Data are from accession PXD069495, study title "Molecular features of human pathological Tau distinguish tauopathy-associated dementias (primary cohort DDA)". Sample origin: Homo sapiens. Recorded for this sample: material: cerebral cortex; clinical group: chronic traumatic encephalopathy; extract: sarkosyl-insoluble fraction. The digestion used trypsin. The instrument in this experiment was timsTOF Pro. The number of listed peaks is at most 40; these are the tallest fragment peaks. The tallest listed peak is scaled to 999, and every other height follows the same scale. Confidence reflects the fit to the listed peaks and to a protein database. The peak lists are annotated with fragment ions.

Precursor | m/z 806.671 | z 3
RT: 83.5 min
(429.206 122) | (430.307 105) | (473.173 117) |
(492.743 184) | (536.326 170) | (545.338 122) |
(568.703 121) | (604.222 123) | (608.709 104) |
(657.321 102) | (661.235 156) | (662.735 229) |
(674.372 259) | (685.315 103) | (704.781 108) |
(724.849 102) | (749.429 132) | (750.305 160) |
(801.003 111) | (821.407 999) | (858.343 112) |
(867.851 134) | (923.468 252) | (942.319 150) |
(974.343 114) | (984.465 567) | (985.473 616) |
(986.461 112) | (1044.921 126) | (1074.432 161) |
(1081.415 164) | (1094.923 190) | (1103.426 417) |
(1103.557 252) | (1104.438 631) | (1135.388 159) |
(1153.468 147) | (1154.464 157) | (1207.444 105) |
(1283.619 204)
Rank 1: unidentified